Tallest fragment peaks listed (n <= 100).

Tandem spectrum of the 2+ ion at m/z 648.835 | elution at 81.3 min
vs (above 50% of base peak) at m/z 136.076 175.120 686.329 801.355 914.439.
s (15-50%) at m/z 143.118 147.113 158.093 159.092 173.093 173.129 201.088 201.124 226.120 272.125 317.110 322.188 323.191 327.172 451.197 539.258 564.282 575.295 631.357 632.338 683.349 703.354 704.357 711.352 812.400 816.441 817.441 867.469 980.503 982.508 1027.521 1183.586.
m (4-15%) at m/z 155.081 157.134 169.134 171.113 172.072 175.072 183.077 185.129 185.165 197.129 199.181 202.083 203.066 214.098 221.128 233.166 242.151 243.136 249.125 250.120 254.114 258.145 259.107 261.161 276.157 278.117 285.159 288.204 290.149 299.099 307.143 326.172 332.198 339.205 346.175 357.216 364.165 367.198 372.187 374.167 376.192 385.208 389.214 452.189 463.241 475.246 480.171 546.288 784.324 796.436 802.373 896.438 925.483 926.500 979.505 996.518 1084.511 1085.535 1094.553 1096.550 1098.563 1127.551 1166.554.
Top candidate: ISNGLTFLSGC[Carbamidomethyl]K [99%]
PTMs: carbamidomethylation on C11
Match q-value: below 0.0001
Peak labels: 147.113 y1, 173.129 a2, 201.124 b2, 307.143 y2, 364.165 y3, 372.187 b4, 451.197 y4, 463.241 y8²⁺, 564.282 y5, 711.352 y6, 812.400 y7, 925.483 y8, 982.508 y9, 1096.550 y10, 1166.554 y11-NH3, 1183.586 y11
Likely also present: DSNYIQWVDR (2+, m/z 648.31): 175.120 y1, 203.066 b2, 290.149 y2, 317.110 b3, 389.214 y3, 480.171 b4, 575.295 y4, 703.354 y5, 816.441 y6, 979.505 y7

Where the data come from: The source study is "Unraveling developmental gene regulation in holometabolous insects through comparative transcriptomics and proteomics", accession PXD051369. Sample species: Bombyx mori. Recorded for this sample: material: whole animal; time: pupa, day 3 post-pupation; stage: pupa. Peptides were produced with trypsin as the protease. Note that the data were acquired on Orbitrap Exploris 480 with HCD fragmentation.